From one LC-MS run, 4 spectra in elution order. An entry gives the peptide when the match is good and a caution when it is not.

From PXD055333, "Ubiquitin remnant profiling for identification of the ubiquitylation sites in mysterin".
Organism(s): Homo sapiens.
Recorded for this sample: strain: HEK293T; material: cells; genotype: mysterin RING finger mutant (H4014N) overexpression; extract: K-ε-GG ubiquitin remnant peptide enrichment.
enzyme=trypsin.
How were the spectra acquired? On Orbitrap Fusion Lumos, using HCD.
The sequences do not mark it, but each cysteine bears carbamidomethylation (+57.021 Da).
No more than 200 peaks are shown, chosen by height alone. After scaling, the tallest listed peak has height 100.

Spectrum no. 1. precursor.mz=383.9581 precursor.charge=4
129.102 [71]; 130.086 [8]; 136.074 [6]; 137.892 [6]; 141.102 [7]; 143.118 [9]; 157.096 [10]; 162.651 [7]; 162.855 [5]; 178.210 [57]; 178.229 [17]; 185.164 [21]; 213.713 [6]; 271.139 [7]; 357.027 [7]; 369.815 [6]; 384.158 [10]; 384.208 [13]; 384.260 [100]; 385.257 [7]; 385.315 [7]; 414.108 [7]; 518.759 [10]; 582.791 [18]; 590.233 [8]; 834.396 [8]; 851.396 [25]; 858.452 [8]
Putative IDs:
* GVIVAK[+114.0429]SKEEACK	0.80
* GVIVAKSK[+114.0429]EEACK	0.10
Too few site-determining ions to place the modification firmly.
Peak assignments under the best match:
129.102 → a2
130.086 → y1-17
157.096 → b2
582.791 → y9^2
851.396 → y7

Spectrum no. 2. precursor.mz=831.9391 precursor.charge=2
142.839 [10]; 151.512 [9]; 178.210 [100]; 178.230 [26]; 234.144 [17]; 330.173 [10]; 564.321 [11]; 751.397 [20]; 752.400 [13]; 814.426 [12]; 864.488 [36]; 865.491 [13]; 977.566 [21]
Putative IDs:
* EQGEK[+114.0429]IIQEFLSK	0.90
Peak assignments:
234.144 → y2
751.397 → y6
752.400 → y6 M+1
864.488 → y7
865.491 → y7 M+1
977.566 → y8

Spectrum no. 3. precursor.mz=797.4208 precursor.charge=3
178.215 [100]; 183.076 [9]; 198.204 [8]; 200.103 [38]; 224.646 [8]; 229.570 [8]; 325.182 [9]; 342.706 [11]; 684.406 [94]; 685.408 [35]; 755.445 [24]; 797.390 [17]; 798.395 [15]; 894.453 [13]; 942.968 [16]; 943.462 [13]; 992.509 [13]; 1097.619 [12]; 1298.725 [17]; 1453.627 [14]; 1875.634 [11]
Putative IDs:
* AQLSDYSDIVTTLDLAPPTK[+114.0429]K	0.55
* AQLSDYSDIVTTLDLAPPTKK[+114.0429]	0.05
* another sequence or form	0.40
Too few site-determining ions to place the modification firmly.
Peak assignments under the best match:
183.076 → b2-17
200.103 → b2
342.706 → y5^2
684.406 → y5
685.408 → y5 M+1
755.445 → y6
1298.725 → y11

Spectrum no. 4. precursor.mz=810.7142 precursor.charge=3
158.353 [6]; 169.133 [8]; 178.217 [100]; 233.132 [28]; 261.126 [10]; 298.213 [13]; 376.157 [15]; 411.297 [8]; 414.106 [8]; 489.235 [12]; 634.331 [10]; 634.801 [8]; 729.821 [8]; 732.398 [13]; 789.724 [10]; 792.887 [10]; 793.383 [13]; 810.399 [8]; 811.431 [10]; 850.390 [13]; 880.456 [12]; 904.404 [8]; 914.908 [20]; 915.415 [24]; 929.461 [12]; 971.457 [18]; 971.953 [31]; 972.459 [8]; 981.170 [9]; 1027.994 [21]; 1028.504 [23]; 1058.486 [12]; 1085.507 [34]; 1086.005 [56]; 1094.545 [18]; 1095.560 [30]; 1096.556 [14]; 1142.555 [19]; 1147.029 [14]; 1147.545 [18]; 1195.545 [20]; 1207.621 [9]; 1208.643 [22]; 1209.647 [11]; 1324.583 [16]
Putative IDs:
* M[+15.9949]LDLLEDFLEHEGYK[+114.0429]YER	0.99
Peak assignments:
233.132 → a2
261.126 → b2
376.157 → b3
489.235 → b4
792.887 → y11^2
793.383 → y11^2 M+1
850.390 → y12^2
914.908 → y13^2
915.415 → y13^2 M+1
929.461 → y6
971.457 → y14^2
971.953 → y14^2 M+1
972.459 → y14^2 M+2
1027.994 → y15^2
1028.504 → y15^2 M+1
1058.486 → y7
1085.507 → y16^2
1086.005 → y16^2 M+1
1195.545 → y8
1324.583 → y9